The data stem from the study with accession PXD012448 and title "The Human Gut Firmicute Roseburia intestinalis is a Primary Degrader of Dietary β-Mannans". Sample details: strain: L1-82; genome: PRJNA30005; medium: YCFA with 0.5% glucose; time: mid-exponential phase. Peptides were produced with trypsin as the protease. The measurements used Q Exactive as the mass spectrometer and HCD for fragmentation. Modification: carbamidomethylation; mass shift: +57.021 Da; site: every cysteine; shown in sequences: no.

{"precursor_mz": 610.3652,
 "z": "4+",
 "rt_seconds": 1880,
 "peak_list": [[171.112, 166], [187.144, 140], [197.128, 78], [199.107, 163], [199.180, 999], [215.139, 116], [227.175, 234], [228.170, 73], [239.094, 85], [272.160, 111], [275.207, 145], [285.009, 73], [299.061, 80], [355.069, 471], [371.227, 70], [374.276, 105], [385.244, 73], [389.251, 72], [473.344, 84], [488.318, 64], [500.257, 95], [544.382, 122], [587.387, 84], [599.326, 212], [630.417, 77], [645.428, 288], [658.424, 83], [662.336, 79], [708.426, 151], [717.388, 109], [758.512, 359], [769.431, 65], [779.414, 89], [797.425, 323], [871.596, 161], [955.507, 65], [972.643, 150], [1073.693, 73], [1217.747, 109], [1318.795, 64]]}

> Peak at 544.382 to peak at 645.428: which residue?
The peaks are 101.046 apart, matching threonine (T) with residue mass 101.048.

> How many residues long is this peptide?
Its length is 24 residues.

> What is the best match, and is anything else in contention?
LIGSAQRVPTPTGSTTILTAVVKK [99%]

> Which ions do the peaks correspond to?
int(IG) at 171.112 | int(TI-CO) at 187.144 | int(VP) at 197.128 | int(PT) at 199.107 | a_2+ at 199.180 | int(TI) at 215.139 | b_2+ at 227.175 | int(VK) at 228.170 | int(TAV) at 272.160 | y_2+ at 275.207 | b_4+ at 371.227 | y_3+ at 374.276 | int(LTAV) at 385.244 | y_4+ at 473.344 | y_5+ at 544.382 | y_6+ at 645.428 | y_14++ at 708.426 | y_7+ at 758.512 | y_8+ at 871.596 | y_9+ at 972.643 | y_10+ at 1073.693 | y_12+ at 1217.747 | y_13+ at 1318.795

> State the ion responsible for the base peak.
The m/z 199.180 peak is a_2+, meaning the first 2 residues (LI), charge 1+, minus CO.